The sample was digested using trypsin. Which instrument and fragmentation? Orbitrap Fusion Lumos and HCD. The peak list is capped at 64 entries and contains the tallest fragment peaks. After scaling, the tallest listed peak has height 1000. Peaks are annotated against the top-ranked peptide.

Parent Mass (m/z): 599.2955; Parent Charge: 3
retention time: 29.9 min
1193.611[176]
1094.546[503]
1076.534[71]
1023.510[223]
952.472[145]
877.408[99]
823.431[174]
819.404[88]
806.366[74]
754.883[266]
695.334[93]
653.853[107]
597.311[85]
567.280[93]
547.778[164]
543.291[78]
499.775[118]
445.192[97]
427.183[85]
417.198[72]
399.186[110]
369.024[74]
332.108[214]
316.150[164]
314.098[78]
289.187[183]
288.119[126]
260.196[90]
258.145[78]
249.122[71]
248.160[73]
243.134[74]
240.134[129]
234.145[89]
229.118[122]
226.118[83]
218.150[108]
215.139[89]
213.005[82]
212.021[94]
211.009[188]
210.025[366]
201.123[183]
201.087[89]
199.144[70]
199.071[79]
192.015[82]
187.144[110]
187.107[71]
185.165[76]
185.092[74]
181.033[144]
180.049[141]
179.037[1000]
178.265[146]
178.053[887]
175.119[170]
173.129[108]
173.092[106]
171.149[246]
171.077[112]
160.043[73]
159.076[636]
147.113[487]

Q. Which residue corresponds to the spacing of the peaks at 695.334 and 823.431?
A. The gap equals 128.097 and corresponds to lysine (K), which has a residue mass of 128.095.

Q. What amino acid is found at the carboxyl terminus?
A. Lysine (K).

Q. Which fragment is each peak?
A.
147.113 y1+ +K
218.150 y2+ +A
289.187 y3+ +A
567.280 y5+ +YD
695.334 y6+ +Q
823.431 y7+ +K
952.472 y8+ +E
1023.510 y9+ +A
1094.546 y10+ +A
547.778 y10++
1193.611 y11+ +V
597.311 y11++
653.853 y12++ +I
754.883 y14++ +SD
819.404 y15++ +E
159.076 b2+ +SA
288.119 b3+ +E
201.123 y2-NH3+
1076.534 y10-H2O+
314.098 int(ESD-H2O)
316.150 int(SDI)
332.108 int(ESD)
445.192 int(ESDI)

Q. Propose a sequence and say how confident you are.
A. SAESDIVAAEKQYDAAK
Confidence: 0.99

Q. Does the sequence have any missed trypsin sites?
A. Yes, 1; the enzyme did not cut after K11.

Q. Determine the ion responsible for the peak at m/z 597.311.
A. Ion: y11++. m/z: 597.311. Corresponds to the last 11 residues (VAAEKQYDAAK), charge 2+.